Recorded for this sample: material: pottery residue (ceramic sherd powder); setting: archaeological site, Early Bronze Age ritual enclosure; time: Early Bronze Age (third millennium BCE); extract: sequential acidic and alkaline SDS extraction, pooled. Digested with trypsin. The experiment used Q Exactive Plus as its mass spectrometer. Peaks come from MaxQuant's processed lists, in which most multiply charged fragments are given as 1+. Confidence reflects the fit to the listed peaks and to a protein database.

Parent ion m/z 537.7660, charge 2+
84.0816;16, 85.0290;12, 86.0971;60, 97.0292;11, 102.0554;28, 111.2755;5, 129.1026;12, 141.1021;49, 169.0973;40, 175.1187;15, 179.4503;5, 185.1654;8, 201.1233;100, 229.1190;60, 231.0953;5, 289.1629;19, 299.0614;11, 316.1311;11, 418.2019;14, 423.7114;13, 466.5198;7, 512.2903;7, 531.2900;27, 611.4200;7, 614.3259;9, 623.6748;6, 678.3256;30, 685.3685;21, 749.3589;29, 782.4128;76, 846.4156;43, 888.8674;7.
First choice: VEPAM[Oxidation]IENR, probability 0.99
Mods: oxidation on M5 | Matched intensity: 84% | Bonds covered: 7 of 8 | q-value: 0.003 | Observed mass: 1073.517 Da
Fragment matches: 86.10 Imm-L/I, 102.06 Imm-E, 141.10 int. PA-CO, 169.10 int. PA, 175.12 y1, 201.12 a2, 229.12 b2, 289.16 y2, 316.13 int. PAM[Oxidation], 418.20 y3, 423.71 y7 2+, 531.29 y4, 614.33 y5-CH4SO, 678.33 y5, 685.37 y6-CH4SO, 749.36 y6, 782.41 y7-CH4SO, 846.42 y7